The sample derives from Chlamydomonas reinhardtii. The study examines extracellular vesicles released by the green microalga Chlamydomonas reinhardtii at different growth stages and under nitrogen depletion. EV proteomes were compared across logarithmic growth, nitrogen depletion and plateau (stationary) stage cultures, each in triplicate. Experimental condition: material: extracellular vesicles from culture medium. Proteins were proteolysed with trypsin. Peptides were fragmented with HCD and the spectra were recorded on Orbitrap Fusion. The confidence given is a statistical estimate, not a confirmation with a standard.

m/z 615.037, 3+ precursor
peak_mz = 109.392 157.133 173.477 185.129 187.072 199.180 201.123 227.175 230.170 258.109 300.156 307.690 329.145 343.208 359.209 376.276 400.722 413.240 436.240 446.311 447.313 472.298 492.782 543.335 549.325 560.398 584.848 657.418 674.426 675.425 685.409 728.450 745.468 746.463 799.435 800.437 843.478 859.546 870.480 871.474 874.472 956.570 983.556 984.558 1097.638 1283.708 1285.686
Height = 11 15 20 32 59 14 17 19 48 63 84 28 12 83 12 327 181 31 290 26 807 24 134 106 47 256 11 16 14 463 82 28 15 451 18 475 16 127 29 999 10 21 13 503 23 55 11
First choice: (tmt)-ELAAADALLADIAK(tmt), secure, 99%
Chemical formula: C77[13C]8H145N17[15N]2O25; Theoretical neutral mass: 1842.0868 Da; Share of listed intensity explained: 84%; Bonds covered: 12 of 13; Order not fixed by the main ion series: none
Identified fragments:
* 157.133 = LA-CO internal
* 185.129 = LA internal
* 187.072 = AD internal
* 199.180 = LL-CO internal
* 227.175 = LL internal
* 230.170 = intact tag
* 258.109 = AAD internal
* 300.156 = DAL internal
* 329.145 = AAAD internal
* 359.209 = b1
* 376.276 = y1
* 413.240 = DALL internal
* 447.313 = y2
* 472.298 = b2
* 543.335 = b3
* 560.398 = y3
* 657.418 = y4-H2O
* 675.425 = y4
* 685.409 = b5
* 728.450 = y5-H2O
* 746.463 = y5
* 800.437 = b6
* 843.478 = a7
* 859.546 = y6
* 871.474 = b7
* 956.570 = a8
* 984.558 = b8
* 1097.638 = b9
* 1283.708 = b11